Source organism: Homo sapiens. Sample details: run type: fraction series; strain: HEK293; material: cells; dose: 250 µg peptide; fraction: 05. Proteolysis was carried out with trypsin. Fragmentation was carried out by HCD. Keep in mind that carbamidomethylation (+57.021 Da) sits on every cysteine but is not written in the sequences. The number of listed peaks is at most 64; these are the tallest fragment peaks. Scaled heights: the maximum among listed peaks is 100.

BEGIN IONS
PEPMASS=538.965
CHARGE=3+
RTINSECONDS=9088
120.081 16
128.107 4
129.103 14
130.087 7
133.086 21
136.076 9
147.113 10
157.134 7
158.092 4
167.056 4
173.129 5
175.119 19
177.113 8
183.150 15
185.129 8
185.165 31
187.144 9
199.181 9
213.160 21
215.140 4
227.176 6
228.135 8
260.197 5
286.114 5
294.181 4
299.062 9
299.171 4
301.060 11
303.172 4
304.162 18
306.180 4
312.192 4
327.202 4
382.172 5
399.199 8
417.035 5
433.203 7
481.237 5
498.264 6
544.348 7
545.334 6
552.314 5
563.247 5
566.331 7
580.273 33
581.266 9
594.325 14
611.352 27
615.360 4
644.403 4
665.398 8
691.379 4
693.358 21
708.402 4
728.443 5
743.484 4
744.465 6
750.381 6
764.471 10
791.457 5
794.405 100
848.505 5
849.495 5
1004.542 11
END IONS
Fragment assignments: 175.119 y1, 304.162 y2, 433.203 y3, 580.273 y4, 693.358 y5, 794.405 y6, 1004.542 y8, 213.160 b2, 611.352 b6, 708.402 b7, 158.092 y1-NH3, 563.247 y4-NH3, 594.325 b6-NH3, 691.379 b7-NH3, 185.165 a2, 187.144 int(IT-CO), 215.140 int(IT), 228.135 int(IN), 286.114 int(NGN), 294.181 int(PIT-H2O), 312.192 int(PIT), 327.202 int(VIN), 399.199 int(INGN), 120.081 immonium F
First choice: LVINGNPITIFQ(+0.98)ER, probability 99%
Modified residues: deamidation on Q12; Calculated mass: 1613.8777 Da; Backbone bonds with an ion: 9 of 13; From protein: Glyceraldehyde-3-phosphate dehydrogenase (GAPDH, P04406); Location: 67-80; Organism: Homo sapiens; Stretches of unproven order: L1-V2, I3-N6